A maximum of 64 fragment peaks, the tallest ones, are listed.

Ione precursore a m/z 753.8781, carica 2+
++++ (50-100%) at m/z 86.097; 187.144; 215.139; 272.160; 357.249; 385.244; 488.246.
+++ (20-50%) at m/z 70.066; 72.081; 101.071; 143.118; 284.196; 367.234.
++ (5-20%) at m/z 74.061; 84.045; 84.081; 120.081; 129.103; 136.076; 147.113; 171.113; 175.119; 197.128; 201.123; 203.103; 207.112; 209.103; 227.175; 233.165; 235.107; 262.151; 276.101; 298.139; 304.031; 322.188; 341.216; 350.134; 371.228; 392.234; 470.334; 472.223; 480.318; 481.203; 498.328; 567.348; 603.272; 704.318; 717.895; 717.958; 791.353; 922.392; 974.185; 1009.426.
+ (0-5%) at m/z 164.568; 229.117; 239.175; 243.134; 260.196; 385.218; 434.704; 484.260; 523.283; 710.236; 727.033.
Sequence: TIGIISMSTDPESR
Estimated confidence: 99%
Runners-up: none
Formula: C62H107N17O24S; Matched intensity: 75%; Cleavages seen: 11 of 13; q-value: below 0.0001; Species: Cryptococcus neoformans
Fragment ions: y1+ (175.12), y2+ (262.15), y4+ (488.25), y5+ (603.27), y6+ (704.32), y7+ (791.35), y8+ (922.39), y9+ (1009.43), b2+ (215.14), b3+ (272.16), b4+ (385.24), b5+ (498.33), b2-H2O+ (197.13), b4-H2O+ (367.23), b5-H2O+ (480.32), b6-H2O+ (567.35), a1+ (74.06), a2+ (187.14), a4+ (357.25), a5+ (470.33), IG-CO internal (143.12), IG internal (171.11), IS internal (201.12), II internal (227.18), IGI internal (284.20), GIIS internal (371.23), imm(P) (70.07), imm(E-H2O) (84.05), imm(L/I) (86.10)

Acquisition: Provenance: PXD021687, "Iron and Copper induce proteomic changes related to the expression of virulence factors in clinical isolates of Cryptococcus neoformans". Organism of origin: Cryptococcus neoformans VNI. Experimental condition: strain: clinical isolate 2807 (VNI); material: cytoplasmic protein extract of yeast cells; medium: minimal medium. Digested with trypsin. Instrument | Q Exactive HF.